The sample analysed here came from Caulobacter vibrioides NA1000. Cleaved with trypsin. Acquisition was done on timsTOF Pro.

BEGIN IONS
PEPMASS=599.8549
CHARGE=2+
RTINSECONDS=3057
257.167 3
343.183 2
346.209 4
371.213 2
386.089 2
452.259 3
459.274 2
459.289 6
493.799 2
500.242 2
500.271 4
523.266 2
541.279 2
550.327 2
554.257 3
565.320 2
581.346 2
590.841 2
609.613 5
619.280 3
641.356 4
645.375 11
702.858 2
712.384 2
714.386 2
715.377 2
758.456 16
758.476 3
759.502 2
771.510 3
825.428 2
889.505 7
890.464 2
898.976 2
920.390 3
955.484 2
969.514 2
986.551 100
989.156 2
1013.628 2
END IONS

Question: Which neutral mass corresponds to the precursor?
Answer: M = (m/z − 1.00728) × 2 = 1197.695 Da.

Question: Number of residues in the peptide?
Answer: 10 residues in total.

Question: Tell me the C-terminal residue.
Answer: Lysine, i.e. K.

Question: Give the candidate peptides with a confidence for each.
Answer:
1) VIPMLWLAQK	99%

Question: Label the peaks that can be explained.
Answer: 346.21 [y3+], 459.29 [y4+], 645.38 [y5+], 758.46 [y6+], 889.51 [y7+], 986.55 [y8+], 550.33 [y9++], 371.21 [y6-NH3++], 969.51 [y8-NH3+], 590.84 [p-H2O++], 712.38 [internal PMLWLA]